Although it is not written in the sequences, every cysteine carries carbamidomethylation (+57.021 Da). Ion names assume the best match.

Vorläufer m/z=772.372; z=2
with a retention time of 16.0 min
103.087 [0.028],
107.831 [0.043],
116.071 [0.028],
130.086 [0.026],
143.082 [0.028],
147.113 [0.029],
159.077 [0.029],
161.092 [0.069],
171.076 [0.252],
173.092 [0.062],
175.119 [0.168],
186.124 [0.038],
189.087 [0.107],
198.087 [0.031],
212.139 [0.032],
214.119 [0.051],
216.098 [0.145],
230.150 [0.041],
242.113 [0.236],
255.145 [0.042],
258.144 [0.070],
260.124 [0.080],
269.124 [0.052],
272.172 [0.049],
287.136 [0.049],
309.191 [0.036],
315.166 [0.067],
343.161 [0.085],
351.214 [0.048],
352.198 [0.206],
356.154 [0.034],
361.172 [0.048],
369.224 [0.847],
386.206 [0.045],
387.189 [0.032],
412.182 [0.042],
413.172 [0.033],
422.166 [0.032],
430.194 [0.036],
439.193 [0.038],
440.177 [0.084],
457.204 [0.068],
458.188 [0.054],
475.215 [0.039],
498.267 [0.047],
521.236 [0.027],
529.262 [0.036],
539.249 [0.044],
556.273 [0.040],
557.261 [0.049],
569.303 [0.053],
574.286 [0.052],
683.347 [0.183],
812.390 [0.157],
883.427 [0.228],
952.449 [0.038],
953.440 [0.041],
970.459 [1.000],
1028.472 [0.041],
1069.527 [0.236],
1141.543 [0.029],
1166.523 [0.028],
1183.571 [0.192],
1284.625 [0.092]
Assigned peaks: 175.119: y1, 272.172: y2, 369.224: y3, 498.267: y4, 569.303: y5, 683.347: y6, 812.390: y7, 883.427: y8, 970.459: y9, 1069.527: y10, 1183.571: y11, 1284.625: y12, 189.087: b2, 260.124: b3, 361.172: b4, 475.215: b5, 574.286: b6, 255.145: y2-NH3, 351.214: y3-H2O, 352.198: y3-NH3, 952.449: y9-H2O, 953.440: y9-NH3, 171.076: b2-H2O, 242.113: b3-H2O, 343.161: b4-H2O, 457.204: b5-H2O, 458.188: b5-NH3, 556.273: b6-H2O, 557.261: b6-NH3, 1028.472: b11-H2O, 161.092: a2, 159.077: SA internal, 173.092: AT internal, 186.124: NV-CO internal, 198.087: TN-H2O internal, 214.119: NV internal, 216.098: TN internal, 258.144: VSA internal, 269.124: ATN-H2O internal, 287.136: ATN internal, 315.166: TNV internal, 386.206: ATNV internal, 387.189: VSAE internal, 412.182: NAEP internal
ID: TSATNVSAENAEPPR
Probability: 99%
PTMs: none
Chemical formula: C62H102N20O26
Calculated mass: 1542.7274 Da
Explained intensity: 89%
Bond coverage: 13 of 14
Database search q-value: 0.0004
Protein: FHA domain-containing protein (A1507_05325, A0A177NQ69)
Residues: 146-160

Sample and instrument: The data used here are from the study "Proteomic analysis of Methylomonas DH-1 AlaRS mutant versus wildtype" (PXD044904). Species sampled: Methylomonas sp. Recorded for this sample: strain: DH-1; material: cells; medium: nitrate mineral salts medium with 20% methane. Enzymatic digestion was performed using trypsin. The fragmentation method was HCD, and the measurements were made on Q Exactive Plus.